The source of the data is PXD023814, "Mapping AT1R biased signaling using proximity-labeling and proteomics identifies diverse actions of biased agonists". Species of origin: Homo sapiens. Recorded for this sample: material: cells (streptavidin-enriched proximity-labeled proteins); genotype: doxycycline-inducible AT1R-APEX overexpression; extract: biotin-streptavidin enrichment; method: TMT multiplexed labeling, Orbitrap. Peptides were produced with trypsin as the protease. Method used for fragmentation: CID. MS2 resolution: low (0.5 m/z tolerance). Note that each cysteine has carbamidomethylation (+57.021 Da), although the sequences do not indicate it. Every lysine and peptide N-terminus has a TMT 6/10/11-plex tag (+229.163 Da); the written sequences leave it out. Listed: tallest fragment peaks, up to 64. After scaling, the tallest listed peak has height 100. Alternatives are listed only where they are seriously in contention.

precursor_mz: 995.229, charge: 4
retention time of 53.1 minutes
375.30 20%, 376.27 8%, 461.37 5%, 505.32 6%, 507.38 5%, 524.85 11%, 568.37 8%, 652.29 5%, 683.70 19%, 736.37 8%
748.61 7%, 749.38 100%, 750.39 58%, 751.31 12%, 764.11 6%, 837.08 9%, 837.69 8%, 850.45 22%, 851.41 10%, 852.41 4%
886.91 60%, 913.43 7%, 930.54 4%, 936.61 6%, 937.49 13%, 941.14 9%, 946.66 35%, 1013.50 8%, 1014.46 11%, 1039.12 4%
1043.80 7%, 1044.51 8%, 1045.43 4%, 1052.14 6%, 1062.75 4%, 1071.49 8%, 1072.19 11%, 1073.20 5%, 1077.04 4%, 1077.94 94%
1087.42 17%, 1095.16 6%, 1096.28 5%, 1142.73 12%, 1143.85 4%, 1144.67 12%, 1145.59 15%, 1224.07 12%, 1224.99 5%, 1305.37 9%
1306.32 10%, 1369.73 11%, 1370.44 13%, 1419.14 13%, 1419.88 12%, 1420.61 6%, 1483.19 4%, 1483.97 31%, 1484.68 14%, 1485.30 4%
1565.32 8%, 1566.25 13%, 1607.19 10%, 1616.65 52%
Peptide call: AHIANPSGASTECFVTDNADGTYQVEYTPFEK [confident]
PTMs: only the fixed ones
Theoretical neutral mass: 3976.8831 Da
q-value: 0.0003
Protein: Filamin-B (FLNB, O75369)
Assignments: y4++ = 375.30, y2 = 505.32, y6++ = 507.38, b9++ = 524.85, b10++ = 568.37, y3 = 652.29, b12++ = 683.70, b5 = 736.37, y4 = 749.38, y4 M+1 = 750.39, b14++ = 837.08, y5 = 850.45, y5 M+1 = 851.41, b15++ = 886.91, y6 = 1013.50, y16-H2O++ = 1044.51, b19-H2O++ = 1077.94, b19++ = 1087.42, y17-H2O++ = 1095.16, y7 = 1142.73, y7 M+1 = 1143.85, b20++ or y18-H2O++ = 1144.67, b23++ = 1305.37, y9 = 1369.73, b25++ = 1419.14, b26++ = 1483.19